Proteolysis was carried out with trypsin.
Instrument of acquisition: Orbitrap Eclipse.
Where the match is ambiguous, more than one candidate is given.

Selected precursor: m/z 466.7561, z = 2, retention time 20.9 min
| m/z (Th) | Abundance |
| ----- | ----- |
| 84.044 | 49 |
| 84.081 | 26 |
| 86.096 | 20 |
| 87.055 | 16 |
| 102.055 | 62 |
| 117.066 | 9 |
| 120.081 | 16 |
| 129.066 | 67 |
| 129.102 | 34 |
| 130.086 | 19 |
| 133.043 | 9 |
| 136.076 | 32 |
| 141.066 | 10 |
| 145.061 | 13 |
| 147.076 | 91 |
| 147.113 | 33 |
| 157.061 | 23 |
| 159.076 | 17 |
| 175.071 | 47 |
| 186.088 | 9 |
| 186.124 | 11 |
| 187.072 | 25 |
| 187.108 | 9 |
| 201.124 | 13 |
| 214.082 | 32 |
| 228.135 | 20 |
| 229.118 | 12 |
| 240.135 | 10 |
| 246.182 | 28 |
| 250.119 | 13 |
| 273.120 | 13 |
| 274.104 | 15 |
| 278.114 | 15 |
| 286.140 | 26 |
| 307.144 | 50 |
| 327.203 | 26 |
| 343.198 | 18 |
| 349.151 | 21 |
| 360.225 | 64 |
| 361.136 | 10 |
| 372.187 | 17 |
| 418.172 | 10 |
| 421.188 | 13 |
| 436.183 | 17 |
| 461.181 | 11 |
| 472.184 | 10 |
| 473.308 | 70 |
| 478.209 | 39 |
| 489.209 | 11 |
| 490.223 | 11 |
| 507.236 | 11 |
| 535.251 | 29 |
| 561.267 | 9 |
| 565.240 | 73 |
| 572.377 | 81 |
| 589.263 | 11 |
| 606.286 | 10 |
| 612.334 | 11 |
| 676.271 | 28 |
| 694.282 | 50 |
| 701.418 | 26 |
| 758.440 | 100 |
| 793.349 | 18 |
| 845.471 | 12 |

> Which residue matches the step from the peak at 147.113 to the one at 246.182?
Subtraction gives 99.069, which matches the residue mass of valine (V) (99.068).

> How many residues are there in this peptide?
9 amino acid residues.

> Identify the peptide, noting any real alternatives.
SSGEVINVK (0.99)

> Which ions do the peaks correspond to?
84.044: Imm-E-H2O | 84.081: Imm-K-NH3 | 86.096: Imm-L/I | 87.055: Imm-N | 102.055: Imm-E | 129.102: y1-H2O | 130.086: y1-NH3 | 147.076: a2 | 147.113: y1 | 157.061: b2-H2O | 175.071: b2 | 214.082: b3-H2O | 246.182: y2 | 274.104: internal SGE | 286.140: internal GEV | 327.203: internal VIN | 343.198: y3-NH3 | 360.225: y3 | 361.136: b4 | 473.308: y4 | 572.377: y5 | 701.418: y6 | 758.440: y7 | 845.471: y8
Likely interfering peptide: VSANYAVESGNC[Carbamidomethyl]K, 3+, precursor 466.88. Ions: 187.108: b2 | 307.144: y2 | 372.187: b4 | 421.188: y3 | 478.209: y4 | 535.251: b5 | 565.240: y5 | 606.286: b6 | 694.282: y6 | 793.349: y7